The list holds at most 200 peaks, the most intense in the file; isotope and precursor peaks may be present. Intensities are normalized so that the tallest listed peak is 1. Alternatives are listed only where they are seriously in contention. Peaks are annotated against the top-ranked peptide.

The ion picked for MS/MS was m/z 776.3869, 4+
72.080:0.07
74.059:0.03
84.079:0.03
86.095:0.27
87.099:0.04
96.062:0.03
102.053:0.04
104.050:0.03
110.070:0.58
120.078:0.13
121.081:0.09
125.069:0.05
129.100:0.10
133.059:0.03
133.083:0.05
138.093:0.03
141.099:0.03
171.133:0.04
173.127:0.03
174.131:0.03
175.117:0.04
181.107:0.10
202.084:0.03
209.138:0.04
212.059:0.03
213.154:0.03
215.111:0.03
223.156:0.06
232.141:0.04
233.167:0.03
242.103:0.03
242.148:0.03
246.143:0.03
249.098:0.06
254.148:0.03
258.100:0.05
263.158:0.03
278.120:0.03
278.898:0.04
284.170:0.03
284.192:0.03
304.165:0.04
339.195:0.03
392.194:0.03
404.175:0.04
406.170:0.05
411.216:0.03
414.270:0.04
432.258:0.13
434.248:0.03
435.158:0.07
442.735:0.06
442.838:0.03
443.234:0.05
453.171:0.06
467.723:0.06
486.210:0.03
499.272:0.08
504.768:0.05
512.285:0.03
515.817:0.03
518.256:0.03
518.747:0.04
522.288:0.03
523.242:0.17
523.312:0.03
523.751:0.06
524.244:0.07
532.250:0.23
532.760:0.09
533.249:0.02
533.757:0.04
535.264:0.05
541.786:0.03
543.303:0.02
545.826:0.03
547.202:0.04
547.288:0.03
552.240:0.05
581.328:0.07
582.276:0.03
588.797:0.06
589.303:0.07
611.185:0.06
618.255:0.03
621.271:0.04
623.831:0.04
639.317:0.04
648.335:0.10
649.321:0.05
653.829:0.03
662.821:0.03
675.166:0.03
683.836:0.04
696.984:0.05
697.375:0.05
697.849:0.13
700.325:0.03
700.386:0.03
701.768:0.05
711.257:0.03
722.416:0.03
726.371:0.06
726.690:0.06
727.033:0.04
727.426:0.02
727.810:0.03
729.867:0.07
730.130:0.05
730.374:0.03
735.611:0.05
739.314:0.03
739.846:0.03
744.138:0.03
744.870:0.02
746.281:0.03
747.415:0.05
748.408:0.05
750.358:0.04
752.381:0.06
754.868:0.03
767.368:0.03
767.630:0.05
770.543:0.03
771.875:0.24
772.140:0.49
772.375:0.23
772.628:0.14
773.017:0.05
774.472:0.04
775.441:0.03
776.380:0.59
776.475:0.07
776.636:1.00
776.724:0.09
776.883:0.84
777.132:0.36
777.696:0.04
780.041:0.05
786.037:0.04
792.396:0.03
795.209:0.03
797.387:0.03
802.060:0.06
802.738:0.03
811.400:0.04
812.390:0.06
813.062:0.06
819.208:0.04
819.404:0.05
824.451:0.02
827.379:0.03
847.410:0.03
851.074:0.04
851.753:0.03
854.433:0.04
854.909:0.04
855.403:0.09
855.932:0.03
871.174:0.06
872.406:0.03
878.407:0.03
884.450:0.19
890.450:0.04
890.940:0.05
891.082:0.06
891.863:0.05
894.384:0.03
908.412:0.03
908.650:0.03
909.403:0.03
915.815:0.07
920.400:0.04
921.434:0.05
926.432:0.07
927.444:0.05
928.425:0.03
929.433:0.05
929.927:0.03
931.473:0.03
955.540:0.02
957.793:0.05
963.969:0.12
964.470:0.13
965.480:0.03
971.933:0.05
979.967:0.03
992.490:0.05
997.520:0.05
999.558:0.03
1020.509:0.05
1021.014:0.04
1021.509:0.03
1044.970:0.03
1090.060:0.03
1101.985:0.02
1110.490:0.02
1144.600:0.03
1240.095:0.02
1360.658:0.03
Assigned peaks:
72.080  V immonium
74.059  T immonium
86.095  L/I immonium
87.099  L/I immonium 13C
110.070  H immonium
120.078  F immonium
175.117  y1+
215.111  y2-NH3+
232.141  y2+
304.165  VFG internal
432.258  y4+
435.158  b4-H2O+
442.735  y8++
443.234  y8++ 13C
453.171  b4+
499.272  y9++
523.242  b10-H2O++
524.244  a5+
532.250  b10++
547.288  y5+
552.240  b5+
588.797  b11++
589.303  b11++ 13C
648.335  y6+
697.849  b13++
726.371  y19+++
729.867  y26++++
771.875  precursor-H2O++++
772.140  precursor-NH3++++
776.380  precursor++++
776.636  precursor++++ 13C
776.883  precursor++++ 13C2
777.132  precursor++++ 13C3
786.037  b21+++
802.060  y22+++
811.400  y14++
854.909  y15++
855.403  b8+
884.450  y8+
890.450  y16++
891.082  b24+++
908.412  b9-H2O+
926.432  b9+
929.433  b17++
929.927  b17++ 13C
957.793  b26+++
963.969  y17++
964.470  y17++ 13C
979.967  b18++
997.520  y9+
1020.509  y18++
1021.014  y18++ 13C
1021.509  y18++ 13C2
1044.970  b19-NH3++
1144.600  y10+
1360.658  y12+
Best candidate: EGEHVFGVAHIFASFNDTFIHVTDLSGR - 65%; or EGEHVFGVAHIFASFNDTFLHVTDLSGR - 30%
Mass alone cannot separate the I and L versions.
Precursor neutral mass: 3101.518 Da

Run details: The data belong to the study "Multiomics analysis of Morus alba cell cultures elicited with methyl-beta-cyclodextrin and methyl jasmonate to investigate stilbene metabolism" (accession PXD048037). Origin (species): Morus alba. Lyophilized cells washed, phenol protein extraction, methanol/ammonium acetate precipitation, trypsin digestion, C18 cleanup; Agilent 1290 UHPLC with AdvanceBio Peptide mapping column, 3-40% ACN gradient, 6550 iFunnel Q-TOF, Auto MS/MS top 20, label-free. The protease used was trypsin. The instrument was 6550 iFunnel Q-TOF LC/MS, and the fragmentation method was CID.